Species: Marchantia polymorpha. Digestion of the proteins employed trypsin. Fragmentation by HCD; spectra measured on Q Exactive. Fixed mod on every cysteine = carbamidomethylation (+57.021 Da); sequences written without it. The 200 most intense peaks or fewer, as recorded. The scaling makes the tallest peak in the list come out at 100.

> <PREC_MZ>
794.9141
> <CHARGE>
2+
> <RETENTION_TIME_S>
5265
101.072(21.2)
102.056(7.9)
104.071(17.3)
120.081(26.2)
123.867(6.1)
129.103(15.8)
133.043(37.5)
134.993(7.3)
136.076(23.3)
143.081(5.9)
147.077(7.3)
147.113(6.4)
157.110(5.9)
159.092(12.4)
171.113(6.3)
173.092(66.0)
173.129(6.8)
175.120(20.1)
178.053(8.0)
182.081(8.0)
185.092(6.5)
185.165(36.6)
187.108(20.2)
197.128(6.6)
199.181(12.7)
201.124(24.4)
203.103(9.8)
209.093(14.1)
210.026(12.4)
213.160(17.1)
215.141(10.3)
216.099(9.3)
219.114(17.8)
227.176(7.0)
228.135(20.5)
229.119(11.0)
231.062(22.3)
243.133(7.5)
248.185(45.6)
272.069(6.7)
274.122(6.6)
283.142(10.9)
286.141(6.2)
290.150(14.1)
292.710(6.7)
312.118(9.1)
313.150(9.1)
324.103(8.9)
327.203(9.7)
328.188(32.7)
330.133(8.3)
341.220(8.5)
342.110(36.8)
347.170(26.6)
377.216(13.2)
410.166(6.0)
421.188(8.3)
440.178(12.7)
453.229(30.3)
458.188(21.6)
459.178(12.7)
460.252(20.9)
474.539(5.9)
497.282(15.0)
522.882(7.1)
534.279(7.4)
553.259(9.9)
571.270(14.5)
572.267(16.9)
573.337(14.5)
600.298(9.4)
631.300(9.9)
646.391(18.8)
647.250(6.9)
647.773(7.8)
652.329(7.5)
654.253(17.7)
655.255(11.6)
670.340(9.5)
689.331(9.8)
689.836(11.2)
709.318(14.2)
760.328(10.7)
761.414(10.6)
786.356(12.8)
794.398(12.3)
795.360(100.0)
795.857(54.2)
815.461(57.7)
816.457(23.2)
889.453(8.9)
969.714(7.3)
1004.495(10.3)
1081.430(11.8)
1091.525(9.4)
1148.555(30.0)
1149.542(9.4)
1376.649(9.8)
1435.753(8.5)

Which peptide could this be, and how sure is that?
IVDLGSDQDGVITTR (confident, 99%)

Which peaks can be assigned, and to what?
a2	185.165
b3	328.188
y11	1148.555
immonium Q	101.072
y1	175.120
y6	646.391
b2	213.160
y3	377.216
y7	761.414
y9	1004.495
y13	1376.649
y10	1091.525
y1-H2O	157.110